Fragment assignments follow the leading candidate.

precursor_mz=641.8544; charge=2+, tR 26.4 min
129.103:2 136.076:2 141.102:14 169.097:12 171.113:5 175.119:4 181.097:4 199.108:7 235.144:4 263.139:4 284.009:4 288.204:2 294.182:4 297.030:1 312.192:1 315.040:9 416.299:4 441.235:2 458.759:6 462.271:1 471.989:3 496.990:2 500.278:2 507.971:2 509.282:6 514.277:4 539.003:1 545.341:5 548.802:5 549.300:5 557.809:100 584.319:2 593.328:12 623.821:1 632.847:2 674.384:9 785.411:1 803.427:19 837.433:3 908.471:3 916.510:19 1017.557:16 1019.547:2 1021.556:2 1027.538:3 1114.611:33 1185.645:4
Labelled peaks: {"a2+": 141.102, "b2+": 169.097, "int(PT-CO)": 171.113, "y1+": 175.119, "int(PT-H2O)": 181.097, "int(PT)": 199.108, "y2+": 288.204, "int(PTL-H2O)": 294.182, "int(PTL)": 312.192, "y3+": 416.299, "int(PTLE)": 441.235, "y7++": 458.759, "b5-H2O+": 462.271, "y8-H2O++": 500.278, "y8++": 509.282, "y4+": 545.341, "y9-H2O++": 548.802, "y9-NH3++": 549.300, "y9++": 557.809, "y10-H2O++": 584.319, "y10++": 593.328, "prec-H2O++": 632.847, "y5+": 674.384, "y6-H2O+": 785.411, "y6+": 803.427, "y7+": 916.510, "y8+": 1017.557, "y9+": 1114.611, "y10+": 1185.645}
Putative peptide: PAPTLEEEKIR (prob. 99%)
Modifications: none
Elemental formula: C56H95N15O19
Explained intensity: 86%
Backbone bonds with an ion: 10 of 10
Protein match: SH2 domain-containing protein 4A (SH2D4A, Q9H788)
Residues: 161-171
Observed mass: 1281.694 Da

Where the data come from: The sample was taken from Homo sapiens. Protease: trypsin. Ion dissociation was performed by HCD.